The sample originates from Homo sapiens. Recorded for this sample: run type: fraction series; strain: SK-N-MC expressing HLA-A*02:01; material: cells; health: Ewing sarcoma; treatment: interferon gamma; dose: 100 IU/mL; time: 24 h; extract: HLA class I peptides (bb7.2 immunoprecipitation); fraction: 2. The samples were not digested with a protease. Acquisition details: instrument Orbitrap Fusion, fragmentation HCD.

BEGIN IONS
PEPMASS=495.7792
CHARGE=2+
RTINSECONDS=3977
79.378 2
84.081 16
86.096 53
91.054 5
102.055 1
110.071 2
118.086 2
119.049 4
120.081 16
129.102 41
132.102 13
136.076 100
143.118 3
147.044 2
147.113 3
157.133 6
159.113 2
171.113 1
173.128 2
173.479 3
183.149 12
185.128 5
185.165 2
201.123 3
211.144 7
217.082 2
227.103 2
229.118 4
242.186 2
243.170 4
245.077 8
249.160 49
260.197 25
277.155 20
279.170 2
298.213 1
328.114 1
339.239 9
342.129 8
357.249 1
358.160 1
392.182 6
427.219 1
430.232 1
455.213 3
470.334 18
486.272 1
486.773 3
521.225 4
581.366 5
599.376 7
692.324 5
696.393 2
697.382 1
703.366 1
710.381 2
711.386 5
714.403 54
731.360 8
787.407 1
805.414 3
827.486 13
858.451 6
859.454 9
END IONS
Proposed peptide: YLDEPIKI
Confidence: almost certain, 99%
Chemical formula: C47H75N9O14
Protein: Sarcolemmal membrane-associated protein (SLMAP, Q14BN4)
Residues: 23-30
Precursor neutral mass: 989.544 Da
Peak assignments: 84.081 -> imm. K-NH3; 86.096 -> imm. L/I; 102.055 -> imm. E; 132.102 -> y1; 136.076 -> imm. Y; 183.149 -> internal PI-CO; 201.123 -> internal LD-CO; 211.144 -> internal PI; 217.082 -> internal DE-CO; 227.103 -> internal EP; 229.118 -> internal LD; 242.186 -> y2-H2O; 243.170 -> y2-NH3; 245.077 -> internal DE; 249.160 -> a2; 260.197 -> y2; 277.155 -> b2; 339.239 -> internal PIK; 342.129 -> internal DEP; 358.160 -> internal LDE; 392.182 -> b3; 430.232 -> b7²⁺; 455.213 -> internal LDEP; 470.334 -> y4; 486.773 -> precursor-H2O²⁺; 521.225 -> b4; 581.366 -> y5-H2O; 599.376 -> y5; 696.393 -> y6-H2O; 697.382 -> y6-NH3; 703.366 -> a6; 714.403 -> y6; 731.360 -> b6; 827.486 -> y7; 859.454 -> b7